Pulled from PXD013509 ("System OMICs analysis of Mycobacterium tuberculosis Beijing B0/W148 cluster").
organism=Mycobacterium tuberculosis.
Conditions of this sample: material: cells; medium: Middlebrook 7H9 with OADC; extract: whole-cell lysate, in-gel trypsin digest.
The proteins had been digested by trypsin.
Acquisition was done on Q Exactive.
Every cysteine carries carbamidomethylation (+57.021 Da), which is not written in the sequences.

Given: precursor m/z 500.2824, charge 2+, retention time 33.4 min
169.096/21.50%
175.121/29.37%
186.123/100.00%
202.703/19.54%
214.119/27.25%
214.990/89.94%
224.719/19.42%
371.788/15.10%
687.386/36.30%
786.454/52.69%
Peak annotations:
175.121 → y1
687.386 → y7
786.454 → y8
214.119 → b2
186.123 → a2
Match: NVVAAGLAER
Confidence in the match: highly likely
Theoretical neutral mass: 998.5509 Da
Precursor mass error: -0.6 ppm
Cleavages seen: 3 of 9
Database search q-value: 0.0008
Protein match: S-adenosylmethionine synthase (metK, P9WGV1)
Protein's organism: Mycobacterium tuberculosis
Measured neutral mass: 998.550 Da